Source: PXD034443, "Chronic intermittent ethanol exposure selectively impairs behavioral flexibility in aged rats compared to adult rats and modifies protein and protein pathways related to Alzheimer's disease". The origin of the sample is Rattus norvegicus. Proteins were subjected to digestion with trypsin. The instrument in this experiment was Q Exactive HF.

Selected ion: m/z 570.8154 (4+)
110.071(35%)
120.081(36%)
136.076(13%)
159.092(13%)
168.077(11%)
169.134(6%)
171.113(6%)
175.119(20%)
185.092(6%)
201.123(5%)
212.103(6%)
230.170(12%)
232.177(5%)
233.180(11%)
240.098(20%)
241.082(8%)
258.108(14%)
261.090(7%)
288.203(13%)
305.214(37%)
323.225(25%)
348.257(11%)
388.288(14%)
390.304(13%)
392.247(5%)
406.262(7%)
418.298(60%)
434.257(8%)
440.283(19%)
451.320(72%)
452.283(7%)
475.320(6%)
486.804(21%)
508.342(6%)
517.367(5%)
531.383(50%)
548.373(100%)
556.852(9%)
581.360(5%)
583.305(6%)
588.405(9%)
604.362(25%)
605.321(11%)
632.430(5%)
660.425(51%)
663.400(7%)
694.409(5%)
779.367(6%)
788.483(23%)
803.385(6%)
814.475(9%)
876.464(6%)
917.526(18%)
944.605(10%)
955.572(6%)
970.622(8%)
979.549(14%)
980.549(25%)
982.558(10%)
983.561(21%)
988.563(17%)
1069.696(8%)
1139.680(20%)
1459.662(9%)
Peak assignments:
451.320: y1
548.373: y2
663.400: y3
418.298: b1
531.383: b2
660.425: b3
788.483: b4
917.526: b5
988.563: b6
390.304: a1
632.430: a3
305.214: intact tag
Potential peptides:
- (tmtpro)-LLEQEALMEQQDPK(tmtpro) - 99%
PTMs: a TMTpro tag on the N-terminus and a TMTpro tag on K14 | Formula: C87[13C]14H168N20[15N]4O32S | Precursor error: -0.1 ppm | Share of listed intensity explained: 42% | Bonds covered: 9 of 13 | Protein match: Formin-like 2 (Fmnl2, A0ABK0LBX3) | Position in protein: 1008-1021 | Neutral mass: 2279.232 Da | Residues whose order the peaks leave open: L7-Q11